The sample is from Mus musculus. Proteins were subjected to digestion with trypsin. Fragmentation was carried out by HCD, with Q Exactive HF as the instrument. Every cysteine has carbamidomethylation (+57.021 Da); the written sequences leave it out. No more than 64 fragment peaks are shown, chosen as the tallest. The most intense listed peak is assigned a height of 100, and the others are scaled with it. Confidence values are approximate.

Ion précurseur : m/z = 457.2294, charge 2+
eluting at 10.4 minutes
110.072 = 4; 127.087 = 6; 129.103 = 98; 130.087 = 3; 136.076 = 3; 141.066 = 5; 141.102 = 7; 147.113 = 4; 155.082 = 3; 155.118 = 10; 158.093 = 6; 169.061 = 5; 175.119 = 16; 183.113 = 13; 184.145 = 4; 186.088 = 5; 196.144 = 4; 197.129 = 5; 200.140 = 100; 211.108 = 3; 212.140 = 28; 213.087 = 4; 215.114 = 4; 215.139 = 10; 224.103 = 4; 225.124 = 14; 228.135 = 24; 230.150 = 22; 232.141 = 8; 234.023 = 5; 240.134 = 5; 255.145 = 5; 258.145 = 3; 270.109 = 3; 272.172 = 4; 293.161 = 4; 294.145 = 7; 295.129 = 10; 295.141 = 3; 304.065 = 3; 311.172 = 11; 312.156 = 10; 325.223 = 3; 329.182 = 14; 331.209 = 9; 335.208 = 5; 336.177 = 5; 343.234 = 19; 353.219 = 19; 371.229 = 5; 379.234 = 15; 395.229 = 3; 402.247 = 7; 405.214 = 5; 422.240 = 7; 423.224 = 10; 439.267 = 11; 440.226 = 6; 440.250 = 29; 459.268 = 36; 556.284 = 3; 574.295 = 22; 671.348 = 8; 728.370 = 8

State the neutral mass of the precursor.
Neutral mass = 2 × (m/z − 1.00728) = 912.444 Da.

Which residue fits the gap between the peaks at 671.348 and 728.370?
The peaks are 57.022 apart, matching glycine (G) with residue mass 57.021.

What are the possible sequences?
{"ANGPDGAVGR": "99%"}

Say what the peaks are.
175.119 y1
232.141 y2
331.209 y3
402.247 y4
459.268 y5
574.295 y6
671.348 y7
336.177 y7^2
728.370 y8
186.088 b2
556.284 y6-H2O
169.061 b2-NH3
158.093 a2
215.114 a3

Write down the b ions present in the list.
b2.

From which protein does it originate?
Ras-related protein Rab-27A (Rab27a, Q9ERI2), residues 55 to 64.

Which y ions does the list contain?
y1, y2, y3, y4, y5, y6, y7 and y8.

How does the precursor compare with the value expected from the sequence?
Theory gives m/z 457.2279; the error is then +3.2 ppm.